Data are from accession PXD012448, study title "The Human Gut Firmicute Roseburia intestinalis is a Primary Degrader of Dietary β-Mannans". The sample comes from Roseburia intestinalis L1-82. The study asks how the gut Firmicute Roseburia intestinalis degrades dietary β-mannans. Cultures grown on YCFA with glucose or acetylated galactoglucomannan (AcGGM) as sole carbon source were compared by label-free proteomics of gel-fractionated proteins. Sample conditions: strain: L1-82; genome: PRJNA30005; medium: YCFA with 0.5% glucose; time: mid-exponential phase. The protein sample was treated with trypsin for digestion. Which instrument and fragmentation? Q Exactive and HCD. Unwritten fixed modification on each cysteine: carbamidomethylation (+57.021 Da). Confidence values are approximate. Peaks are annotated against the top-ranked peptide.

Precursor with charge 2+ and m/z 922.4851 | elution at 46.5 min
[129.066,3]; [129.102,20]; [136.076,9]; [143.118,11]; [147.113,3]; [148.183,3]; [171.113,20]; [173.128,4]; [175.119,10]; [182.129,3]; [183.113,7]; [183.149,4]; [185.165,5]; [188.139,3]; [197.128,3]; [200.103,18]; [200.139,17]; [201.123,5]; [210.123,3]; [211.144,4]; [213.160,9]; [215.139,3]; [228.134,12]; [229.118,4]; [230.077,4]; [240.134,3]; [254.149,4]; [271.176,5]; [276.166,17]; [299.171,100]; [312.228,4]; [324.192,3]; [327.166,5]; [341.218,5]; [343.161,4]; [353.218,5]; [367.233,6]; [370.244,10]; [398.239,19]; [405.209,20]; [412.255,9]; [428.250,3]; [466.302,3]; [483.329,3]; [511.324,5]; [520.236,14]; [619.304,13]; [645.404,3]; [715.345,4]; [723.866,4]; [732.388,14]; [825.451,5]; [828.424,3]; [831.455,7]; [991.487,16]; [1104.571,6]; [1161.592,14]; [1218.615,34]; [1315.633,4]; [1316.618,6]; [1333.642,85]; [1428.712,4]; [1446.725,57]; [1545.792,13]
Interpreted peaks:
175.119: y1 +R
276.166: y2 +T
405.209: y3 +E
520.236: y4 +D
619.304: y5 +V
732.388: y6 +I
831.455: y7 +V
991.487: y8 +C
1104.571: y9 +L
1161.592: y10 +G
1218.615: y11 +G
1333.642: y12 +D
1446.725: y13 +L
723.866: y13++
1545.792: y14 +V
171.113: b2 +VA
299.171: b3 +Q
398.239: b4 +V
511.324: b5 +L
1315.633: y12-H2O
1316.618: y12-NH3
1428.712: y13-H2O
828.424: y15-H2O++
143.118: a2
271.176: a3
370.244: a4
483.329: a5
185.165: int(VL-CO)
200.103: int(AQ)
200.139: int(QV-CO)
201.123: int(LD-CO)
213.160: int(VL)
228.134: int(QV)
229.118: int(LD)
230.077: int(DGG)
312.228: int(VIV)
341.218: int(QVL)
343.161: int(LDGG)
412.255: int(AQVL)
Peptide call: VAQVLDGGLCVIVDETR - 99%
Modified residues: only the fixed ones
Calculated mass: 1842.9509 Da
Precursor error: +2.5 ppm
Matched intensity: 84%
From protein: 30S ribosomal protein S1 (rps1, C7GDH9)
Location: 114-130
Organism: Roseburia intestinalis
Order taken from the database: V1-A2